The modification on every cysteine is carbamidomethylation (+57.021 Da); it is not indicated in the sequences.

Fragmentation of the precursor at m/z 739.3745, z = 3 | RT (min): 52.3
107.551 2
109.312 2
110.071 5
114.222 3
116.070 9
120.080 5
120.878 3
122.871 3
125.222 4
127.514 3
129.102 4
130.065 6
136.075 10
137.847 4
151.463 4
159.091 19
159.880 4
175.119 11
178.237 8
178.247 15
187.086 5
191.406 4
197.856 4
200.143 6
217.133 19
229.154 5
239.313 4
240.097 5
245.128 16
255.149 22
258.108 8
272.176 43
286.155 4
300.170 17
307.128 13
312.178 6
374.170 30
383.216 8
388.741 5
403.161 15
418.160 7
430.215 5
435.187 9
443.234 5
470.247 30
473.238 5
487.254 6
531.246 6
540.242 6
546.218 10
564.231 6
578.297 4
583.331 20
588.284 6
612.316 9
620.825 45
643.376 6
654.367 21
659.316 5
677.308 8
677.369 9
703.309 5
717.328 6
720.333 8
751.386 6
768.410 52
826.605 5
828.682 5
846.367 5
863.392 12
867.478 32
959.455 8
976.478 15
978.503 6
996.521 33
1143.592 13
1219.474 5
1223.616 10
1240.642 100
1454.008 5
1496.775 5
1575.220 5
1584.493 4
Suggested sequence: WLEQYE[+14.0157]IPFEVNALSAHR
Reliability: strong
Modifications: methylation on E6 | Error: -2.0 ppm | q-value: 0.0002 | Protein match: N5-carboxyaminoimidazole ribonucleotide mutase (purE, A0A2M8TVV9) | Position in protein: 24-41 | Species: Prevotella intermedia | Observed mass: 2215.102 Da
Annotation:
- y1, 175.12
- y2, 312.18
- y3, 383.22
- y4, 470.25
- y5, 583.33
- y6, 654.37
- y7, 768.41
- y8, 867.48
- y9, 996.52
- y10, 1143.59
- y11, 1240.64
- y11(2+), 620.83
- y12(2+), 677.37
- y13, 1496.78
- b2, 300.17
- b5, 720.33
- b6, 863.39
- b7, 976.48
- y7-NH3, 751.39
- y9-H2O, 978.50
- y11-NH3, 1223.62
- y11-NH3(2+), 612.32
- b4-NH3, 540.24
- b5-NH3, 703.31
- b6-NH3, 846.37
- b7-NH3, 959.46
- a2, 272.18
- int. PF-CO, 217.13
- int. EQ-H2O, 240.10
- int. PF, 245.13
- int. EQ, 258.11
- int. YE[+14.0157], 307.13
- int. PFE, 374.17
- int. QYE[+14.0157], 435.19
- int. PFEV, 473.24
- int. IPFE, 487.25
- int. EQYE[+14.0157], 564.23
- imm H, 110.07
- imm F, 120.08
- imm Y, 136.08
- imm W, 159.09

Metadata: In terms of species, the sample is from Prevotella intermedia ATCC 25611 = DSM 20706. Recorded for this sample: strain: ATCC 25611; medium: brain-heart infusion and tryptic soy broth with hemin, vitamin K and cysteine; time: 24 h growth. The protease here was trypsin. Instrument: Orbitrap Fusion Lumos, HCD.